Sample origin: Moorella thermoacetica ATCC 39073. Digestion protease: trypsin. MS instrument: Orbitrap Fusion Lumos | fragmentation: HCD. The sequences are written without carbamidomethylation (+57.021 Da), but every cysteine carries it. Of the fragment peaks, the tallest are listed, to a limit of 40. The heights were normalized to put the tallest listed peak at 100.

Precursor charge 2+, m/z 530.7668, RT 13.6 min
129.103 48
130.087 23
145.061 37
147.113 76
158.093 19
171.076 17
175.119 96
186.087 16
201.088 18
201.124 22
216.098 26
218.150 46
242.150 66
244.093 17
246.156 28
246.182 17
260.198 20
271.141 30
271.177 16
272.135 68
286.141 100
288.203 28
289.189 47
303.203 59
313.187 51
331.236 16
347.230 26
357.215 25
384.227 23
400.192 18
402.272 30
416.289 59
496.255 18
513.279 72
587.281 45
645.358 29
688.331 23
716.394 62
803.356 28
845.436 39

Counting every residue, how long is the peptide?
Peptide length = 11 residues.

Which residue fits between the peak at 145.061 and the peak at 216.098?
The peaks are 71.037 apart, matching alanine (A) with residue mass 71.037.

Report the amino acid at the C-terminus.
Lysine [K].

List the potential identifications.
SGAEANEAAIK, probability 0.99

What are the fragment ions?
| m/z | ion |
|---|---|
| 147.113 | y1 |
| 716.394 | y7 |
| 129.103 | y1-H2O |
| 845.436 | y8 |
| 145.061 | b2 |
| 402.272 | y4 |
| 645.358 | y6 |
| 216.098 | b3 |
| 130.087 | y1-NH3 |
| 260.198 | y2 |
| 331.236 | y3 |

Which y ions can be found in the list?
y1, y2, y3, y4, y6, y7 and y8.

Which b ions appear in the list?
b2 and b3.

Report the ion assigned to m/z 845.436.
The identity of the m/z 845.436 peak is y8: the last 8 residues (EANEAAIK), charge 1+.